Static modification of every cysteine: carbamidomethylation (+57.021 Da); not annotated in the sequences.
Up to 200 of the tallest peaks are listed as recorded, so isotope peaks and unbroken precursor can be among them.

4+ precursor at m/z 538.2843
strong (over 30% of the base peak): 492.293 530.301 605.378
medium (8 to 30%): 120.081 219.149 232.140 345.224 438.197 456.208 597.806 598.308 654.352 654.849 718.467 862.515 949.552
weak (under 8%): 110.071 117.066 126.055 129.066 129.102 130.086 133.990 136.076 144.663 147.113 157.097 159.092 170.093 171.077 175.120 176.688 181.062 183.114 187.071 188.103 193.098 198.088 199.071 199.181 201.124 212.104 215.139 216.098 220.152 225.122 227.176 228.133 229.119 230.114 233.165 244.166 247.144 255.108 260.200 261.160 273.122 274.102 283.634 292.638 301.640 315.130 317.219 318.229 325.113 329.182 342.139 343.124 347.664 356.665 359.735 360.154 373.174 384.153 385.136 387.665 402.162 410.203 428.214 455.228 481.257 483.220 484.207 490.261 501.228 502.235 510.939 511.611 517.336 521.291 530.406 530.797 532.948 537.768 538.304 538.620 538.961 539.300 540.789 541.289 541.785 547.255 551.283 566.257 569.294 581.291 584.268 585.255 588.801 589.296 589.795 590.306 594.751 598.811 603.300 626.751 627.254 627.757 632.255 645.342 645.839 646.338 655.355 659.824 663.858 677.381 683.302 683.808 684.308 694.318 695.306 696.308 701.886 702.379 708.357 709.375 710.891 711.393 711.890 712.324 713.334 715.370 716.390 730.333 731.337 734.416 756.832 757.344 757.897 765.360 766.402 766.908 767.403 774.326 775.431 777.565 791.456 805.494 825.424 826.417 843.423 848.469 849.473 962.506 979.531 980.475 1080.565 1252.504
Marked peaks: y1 +K (147.11), y2 +L (260.20), y3 +G (317.22), y5 +TV (517.34), y7 +HH (791.46), y8 +G (848.47), y9++ +M (490.26), y10 +T (1080.57), y10++ (540.79), y11++ +N (597.81), y12++ +L (654.35), y13++ +L (710.89), b2 +QS (216.10), b3 +G (273.12), b4 +E (402.16), b5 +V (501.23), b7 +TQ (730.33), b8 +L (843.42), y1-H2O (129.10), y1-NH3 (130.09), y9-H2O++ (481.26), y11-H2O++ (588.80), y11-NH3++ (589.30), y12-H2O++ (645.34), y13-H2O++ (701.89), y13-NH3++ (702.38), y14-NH3++ (766.40), b2-H2O (198.09), b2-NH3 (199.07), b3-H2O (255.11), b4-H2O (384.15), b4-NH3 (385.14), b5-H2O (483.22), b5-NH3 (484.21), b6-H2O (584.27), b6-NH3 (585.26), b7-H2O (712.32), a2 (188.10), internal-SGE (274.10), internal-VTQ (329.18), internal-SGEV (373.17), imm. H (110.07), b5 M+1 (502.24), y10++ M+1 (541.29), y11-NH3++ M+1 (589.80), y11++ M+1 (598.31), y11++ M+2 (598.81), y12-H2O++ M+1 (645.84), y12-H2O++ M+2 (646.34), y12++ M+1 (654.85), y12++ M+2 (655.36), y13++ M+1 (711.39), y13++ M+2 (711.89), b7-H2O M+1 (713.33), b7 M+1 (731.34), y14-NH3++ M+1 (766.91), y14-NH3++ M+2 (767.40), y8 M+1 (849.47)
Putative peptide: QSGEVTQLLNTMGHHTVGLK [firm]
PTMs: none; Formula: C91H152N28O30S; Calculated mass: 2149.0950 Da; Precursor error: +6.1 ppm; Cleavages seen: 15 of 19; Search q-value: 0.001; Measured neutral mass: 2149.108 Da

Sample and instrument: Species sampled: Mus musculus. Experimental condition: material: primary myoblasts; genotype: floxed control (Tnf flox); time: 2 days differentiation; extract: nuclear protein fraction. Enzyme: trypsin. Instrument: Orbitrap Exploris 480 (fragmentation by HCD).